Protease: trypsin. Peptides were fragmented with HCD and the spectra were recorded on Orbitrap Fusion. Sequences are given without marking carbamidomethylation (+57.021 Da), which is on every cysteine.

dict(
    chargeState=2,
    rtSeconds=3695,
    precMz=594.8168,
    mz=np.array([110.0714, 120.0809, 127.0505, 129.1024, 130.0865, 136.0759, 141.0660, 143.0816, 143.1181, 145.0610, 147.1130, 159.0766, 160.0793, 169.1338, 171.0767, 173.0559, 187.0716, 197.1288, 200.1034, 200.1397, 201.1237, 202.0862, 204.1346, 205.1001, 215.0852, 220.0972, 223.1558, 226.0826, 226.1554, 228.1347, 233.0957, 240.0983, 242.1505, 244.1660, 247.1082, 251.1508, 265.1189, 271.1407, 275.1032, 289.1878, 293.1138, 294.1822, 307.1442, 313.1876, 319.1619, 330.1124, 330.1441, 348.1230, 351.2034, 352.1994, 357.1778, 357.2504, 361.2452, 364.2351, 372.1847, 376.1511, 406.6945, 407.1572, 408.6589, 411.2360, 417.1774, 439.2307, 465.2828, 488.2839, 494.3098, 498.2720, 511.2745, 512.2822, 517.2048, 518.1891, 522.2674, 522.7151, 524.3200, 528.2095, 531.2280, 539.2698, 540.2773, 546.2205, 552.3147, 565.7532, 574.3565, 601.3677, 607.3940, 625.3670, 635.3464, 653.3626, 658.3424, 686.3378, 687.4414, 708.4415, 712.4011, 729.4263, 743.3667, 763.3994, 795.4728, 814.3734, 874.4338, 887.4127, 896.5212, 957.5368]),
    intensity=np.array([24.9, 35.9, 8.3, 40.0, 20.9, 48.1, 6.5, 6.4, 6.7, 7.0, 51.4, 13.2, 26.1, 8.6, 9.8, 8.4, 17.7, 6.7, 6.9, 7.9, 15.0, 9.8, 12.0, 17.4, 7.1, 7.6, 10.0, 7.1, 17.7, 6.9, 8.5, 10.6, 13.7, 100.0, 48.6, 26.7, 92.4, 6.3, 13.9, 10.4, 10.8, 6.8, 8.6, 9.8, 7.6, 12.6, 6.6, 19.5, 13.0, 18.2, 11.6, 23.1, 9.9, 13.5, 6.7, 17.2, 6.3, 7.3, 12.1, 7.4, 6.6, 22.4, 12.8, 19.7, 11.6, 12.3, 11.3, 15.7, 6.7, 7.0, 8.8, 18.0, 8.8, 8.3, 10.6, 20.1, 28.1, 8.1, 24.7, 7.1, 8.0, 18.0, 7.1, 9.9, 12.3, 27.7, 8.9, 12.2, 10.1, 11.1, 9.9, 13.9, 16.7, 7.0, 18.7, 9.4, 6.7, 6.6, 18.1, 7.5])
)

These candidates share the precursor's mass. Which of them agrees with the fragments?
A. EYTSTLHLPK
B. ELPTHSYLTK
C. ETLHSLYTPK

Candidate A: EYTSTLHLPK. Matched b and y fragment ions: 9 for A, 2 for B and 2 for C.

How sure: high, 99%
Peak annotations:
- 110.0714: Imm-H
- 129.1024: y(1)-H2O
- 130.0865: y(1)-NH3
- 136.0759: Imm-Y
- 147.1130: y(1)
- 226.1554: y(2)-H2O
- 244.1660: y(2)
- 265.1189: a(2)
- 275.1032: b(2)-H2O
- 293.1138: b(2)
- 352.1994: internal-TLH
- 357.2504: y(3)
- 364.2351: internal-LHL
- 376.1511: b(3)-H2O
- 439.2307: internal-STLH
- 465.2828: internal-TLHL
- 494.3098: y(4)
- 607.3940: y(5)
- 708.4415: y(6)
- 795.4728: y(7)
- 814.3734: b(7)-H2O
- 896.5212: y(8)
Apparently also in the isolation window: MTDIQIAQAAK, charge 2, m/z 595.32; its peaks: b(2) 233.0957, y(3) 289.1878, b(3) 348.1230, y(5) 488.2839, y(6) 601.3677, y(7) 729.4263, y(9) 957.5368